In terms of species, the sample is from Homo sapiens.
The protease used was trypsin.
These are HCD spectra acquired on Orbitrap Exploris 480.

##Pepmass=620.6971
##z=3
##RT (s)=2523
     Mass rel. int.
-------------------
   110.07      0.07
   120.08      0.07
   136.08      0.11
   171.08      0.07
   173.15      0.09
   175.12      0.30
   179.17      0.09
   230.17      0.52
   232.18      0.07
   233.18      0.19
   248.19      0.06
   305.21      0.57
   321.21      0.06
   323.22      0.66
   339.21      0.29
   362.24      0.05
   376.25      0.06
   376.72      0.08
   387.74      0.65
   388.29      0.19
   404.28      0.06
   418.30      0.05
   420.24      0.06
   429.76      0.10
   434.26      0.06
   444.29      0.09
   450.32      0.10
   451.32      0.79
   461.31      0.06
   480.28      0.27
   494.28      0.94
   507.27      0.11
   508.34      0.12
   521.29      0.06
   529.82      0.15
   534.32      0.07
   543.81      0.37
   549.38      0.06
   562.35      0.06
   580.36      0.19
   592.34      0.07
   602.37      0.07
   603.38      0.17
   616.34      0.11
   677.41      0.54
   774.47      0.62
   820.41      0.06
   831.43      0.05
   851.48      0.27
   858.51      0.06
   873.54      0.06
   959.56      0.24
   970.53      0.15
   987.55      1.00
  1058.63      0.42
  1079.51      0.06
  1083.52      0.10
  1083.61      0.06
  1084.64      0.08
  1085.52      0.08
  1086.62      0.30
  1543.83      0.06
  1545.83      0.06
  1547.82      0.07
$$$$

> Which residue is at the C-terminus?
K (lysine).

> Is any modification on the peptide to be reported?
Yes, a TMTpro tag on the N-terminus and a TMTpro tag on K12.

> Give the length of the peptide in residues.
The peptide has 12 residues.

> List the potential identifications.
{"[TMTpro]-RPGTAAEVPPEK[TMTpro]": "near certain"}

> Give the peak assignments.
{"y1": 451.32, "y2": 580.36, "y3": 677.41, "y3(2+)": 339.21, "y4": 774.47, "y4(2+)": 387.74, "y5": 873.54, "b1": 461.31, "b6": 858.51, "b6(2+)": 429.76, "b7": 987.55, "b7(2+)": 494.28, "b8": 1086.62, "b8(2+)": 543.81, "b9(2+)": 592.34, "y2-18": 562.35, "b7-17": 970.53, "a7": 959.56, "a8": 1058.63, "cleaved tag": 305.21}

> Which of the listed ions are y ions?
y1, y2, y3, y4 and y5.

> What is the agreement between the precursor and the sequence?
Compared with the calculated m/z (620.6993), the error amounts to -3.6 ppm.